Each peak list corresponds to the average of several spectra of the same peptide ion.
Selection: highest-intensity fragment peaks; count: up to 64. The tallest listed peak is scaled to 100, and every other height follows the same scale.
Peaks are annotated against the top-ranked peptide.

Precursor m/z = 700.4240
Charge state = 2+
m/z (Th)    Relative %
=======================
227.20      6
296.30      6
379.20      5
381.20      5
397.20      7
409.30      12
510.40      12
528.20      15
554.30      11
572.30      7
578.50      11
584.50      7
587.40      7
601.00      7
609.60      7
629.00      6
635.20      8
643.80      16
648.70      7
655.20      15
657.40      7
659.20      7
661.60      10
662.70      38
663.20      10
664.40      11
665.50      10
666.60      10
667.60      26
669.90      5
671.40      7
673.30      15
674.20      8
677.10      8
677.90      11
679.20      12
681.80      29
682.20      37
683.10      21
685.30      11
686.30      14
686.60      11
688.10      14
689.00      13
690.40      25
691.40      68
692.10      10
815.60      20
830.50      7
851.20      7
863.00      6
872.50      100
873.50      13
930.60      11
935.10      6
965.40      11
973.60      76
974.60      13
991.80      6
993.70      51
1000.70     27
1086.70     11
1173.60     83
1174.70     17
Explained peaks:
662.70  y6
872.50  y8 +PL
973.60  y9 +T
1086.70  y10 +I
1173.60  y11 +S
587.40  y11^2
643.80  y12^2 +I
227.20  b2 +LI
528.20  b5 +SIT
296.30  b3-H2O
409.30  b4-H2O
510.40  b5-H2O
691.40  prec-H2O^2
873.50  y8 iso1
974.60  y9 iso1
1174.70  y11 iso1
Peptide call: LISITPLDLTSVK (almost certain)
Modifications: none; Elemental formula: C64H114N14O20

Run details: The analysed material came from Schizosaccharomyces pombe. The spectra were recorded with CID fragmentation. Fragment m/z values are accurate only to about 0.5.